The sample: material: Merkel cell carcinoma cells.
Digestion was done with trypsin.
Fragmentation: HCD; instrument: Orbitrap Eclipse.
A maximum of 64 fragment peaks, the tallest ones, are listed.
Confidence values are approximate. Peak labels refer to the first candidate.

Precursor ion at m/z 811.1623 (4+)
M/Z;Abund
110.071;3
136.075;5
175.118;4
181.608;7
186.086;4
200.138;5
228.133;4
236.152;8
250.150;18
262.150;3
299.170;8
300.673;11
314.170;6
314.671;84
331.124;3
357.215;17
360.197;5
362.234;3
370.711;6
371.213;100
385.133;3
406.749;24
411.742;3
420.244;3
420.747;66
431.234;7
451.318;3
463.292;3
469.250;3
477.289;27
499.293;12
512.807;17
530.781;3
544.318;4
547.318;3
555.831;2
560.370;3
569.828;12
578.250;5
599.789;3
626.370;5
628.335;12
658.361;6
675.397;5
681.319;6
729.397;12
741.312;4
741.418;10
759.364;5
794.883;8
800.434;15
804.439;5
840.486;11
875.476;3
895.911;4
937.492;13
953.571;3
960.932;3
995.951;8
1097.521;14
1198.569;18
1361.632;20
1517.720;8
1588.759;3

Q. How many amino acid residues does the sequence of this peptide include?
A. It has 28 residues.

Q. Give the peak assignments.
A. 175.118 = y1 +R, 360.197 = y3 +GQ, 431.234 = y4 +A, 544.318 = y5 +L, 658.361 = y6 +N, 729.397 = y7 +A, 800.434 = y8 +A, 937.492 = y9 +H, 469.250 = y9++, 1097.521 = y10 +C(cam), 1198.569 = y11 +T, 599.789 = y11++, 1361.632 = y12 +Y, 681.319 = y12++, 1517.720 = y14 +GV, 759.364 = y14++, 1588.759 = y15 +A, 794.883 = y15++, 895.911 = y17++ +SD, 995.951 = y19++ +AE, 362.234 = b1 +(tmtpro)-G, 499.293 = b2 +H, 250.150 = b2++, 628.335 = b3 +E, 314.671 = b3++, 741.418 = b4 +L, 371.213 = b4++, 840.486 = b5 +V, 420.747 = b5++, 953.571 = b6 +L, 477.289 = b6++, 512.807 = b7++ +A, 569.828 = b8++ +N, 626.370 = b9++ +I, 411.742 = b5-H2O++, 186.086 = int(AN), 200.138 = int(NI-CO), 228.133 = int(NI), 299.170 = int(LAN), 314.170 = int(IAE), 331.124 = int(SDAG), 110.071 = imm(H), 136.075 = imm(Y)

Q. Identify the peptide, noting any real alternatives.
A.
1) (tmtpro)-GHELVLANIAESDAGVYTC(cam)HAANLAGQR, 99%

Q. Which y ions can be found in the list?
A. y1, y3, y4, y5, y6, y7, y8, y9, y10, y11, y12, y14, y15, y17 and y19.